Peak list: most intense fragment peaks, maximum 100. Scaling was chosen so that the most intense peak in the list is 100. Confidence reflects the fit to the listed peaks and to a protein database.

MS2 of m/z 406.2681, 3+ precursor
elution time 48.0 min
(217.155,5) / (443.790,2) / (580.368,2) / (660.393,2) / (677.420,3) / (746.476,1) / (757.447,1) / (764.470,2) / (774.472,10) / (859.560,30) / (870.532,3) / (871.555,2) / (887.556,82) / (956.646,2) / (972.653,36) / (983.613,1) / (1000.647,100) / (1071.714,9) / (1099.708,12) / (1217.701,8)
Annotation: 217.155 y2 | 580.368 b5 | 677.420 b6 | 774.472 b7 | 887.556 b8 | 1000.647 b9 | 1099.708 b10 | 660.393 b6-NH3 | 757.447 b7-NH3 | 870.532 b8-NH3 | 983.613 b9-NH3 | 746.476 a7 | 859.560 a8 | 1071.714 a10
Best hit: RPRGLPPLLVV - 99%
Chemical formula: C57H101N17O12
Monoisotopic mass: 1215.7816 Da
Mass error: +0.7 ppm
Explained intensity: 84%
Backbone bonds with an ion: 6 of 10
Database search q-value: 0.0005
Protein match: Tectonic-1 (TCTN1, Q2MV58)
Position in protein: 2-12
Neutral mass: 1215.782 Da
Order not fixed by the main ion series: R1-L5

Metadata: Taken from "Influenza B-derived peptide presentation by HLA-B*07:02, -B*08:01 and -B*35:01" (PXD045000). Taxon: Homo sapiens. Sample conditions: strain: C1R.B*07:02; material: B-lymphoblastoid cells; genotype: transfected with HLA-B*07:02; treatment: uninfected; extract: HLA class I peptides immunopurified with W6/32 antibody; fraction: pool 3. Sample preparation did not include digestion with a protease. Acquisition instrument: Q Exactive.